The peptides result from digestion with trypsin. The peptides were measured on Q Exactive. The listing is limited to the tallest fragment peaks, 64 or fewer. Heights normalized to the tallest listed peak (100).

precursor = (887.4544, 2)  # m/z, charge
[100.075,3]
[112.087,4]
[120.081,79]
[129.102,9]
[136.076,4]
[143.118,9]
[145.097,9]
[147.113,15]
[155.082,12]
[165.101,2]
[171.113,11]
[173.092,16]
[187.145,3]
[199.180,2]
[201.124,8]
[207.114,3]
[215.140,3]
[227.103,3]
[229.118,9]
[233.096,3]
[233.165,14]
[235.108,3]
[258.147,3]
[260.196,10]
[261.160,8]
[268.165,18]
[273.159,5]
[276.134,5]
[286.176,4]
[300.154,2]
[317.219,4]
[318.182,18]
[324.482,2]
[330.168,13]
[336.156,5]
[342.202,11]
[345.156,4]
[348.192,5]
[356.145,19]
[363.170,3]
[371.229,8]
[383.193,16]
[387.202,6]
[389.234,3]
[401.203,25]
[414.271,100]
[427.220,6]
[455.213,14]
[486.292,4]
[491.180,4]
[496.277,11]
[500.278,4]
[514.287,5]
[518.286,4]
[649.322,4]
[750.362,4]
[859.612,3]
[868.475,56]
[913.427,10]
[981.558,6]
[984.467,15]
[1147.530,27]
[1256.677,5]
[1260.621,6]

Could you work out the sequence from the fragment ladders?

At charge 2+, a precursor m/z of 887.4544 gives a neutral mass of 1772.894 Da.

y ladder from the C-terminus, baseline water + proton = 19.018:
y1 147.113: +128.095 = K
y2 260.196: +113.083 = L/I
y3 389.234: +129.038 = E
y4 518.286: +129.052 = E
y5 649.322: +131.036 = M
y6 750.362: +101.040 = T
y7 913.427: +163.065 = Y
y8 984.467: +71.040 = A
y9 1147.530: +163.063 = Y
y10 1260.621: +113.091 = L/I
From the end of the y ladder to the whole peptide (MH+): 513.28 = a stretch that the mass alone does not identify

Starting from a proton (1.007), the b series reads from the N-terminus:
b2 173.092: +172.085 = a mass that would fit A + T
b3 286.176: +113.084 = L/I
b4 401.203: +115.027 = D
b5 514.287: +113.084 = L/I

Together the steps give (172.085 Da)LDLLYAYTMEELK, with each open stretch written as its mass. Leu and Ile weigh the same, so both are written L.

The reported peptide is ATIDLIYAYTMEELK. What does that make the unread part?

172.085 Da is AT, whose residues add up to 172.085.
Its calculated mass is 1772.891 Da, and the precursor gives 1772.894.

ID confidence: secure
Peak labels: 129.10 y1-H2O, 136.08 immonium Y, 145.10 a2, 147.11 y1, 155.08 b2-H2O, 173.09 b2, 260.20 y2, 268.17 b3-H2O, 286.18 b3, 330.17 int TID, 336.16 int AYT, 342.20 int IDL, 348.19 int IYA, 371.23 y3-H2O, 383.19 b4-H2O, 389.23 y3, 401.20 b4, 486.29 a5, 491.18 int TMEE, 496.28 b5-H2O, 500.28 y4-H2O, 514.29 b5, 518.29 y4, 649.32 y5, 750.36 y6, 913.43 y7, 984.47 y8, 1147.53 y9, 1260.62 y10
Likely interfering peptide: GIFLSFQIPEEVPGLK, charge 2, m/z 887.49; its peaks: 171.11 b2, 317.22 y3, 318.18 b3, 414.27 y4, 868.48 y8, 981.56 y9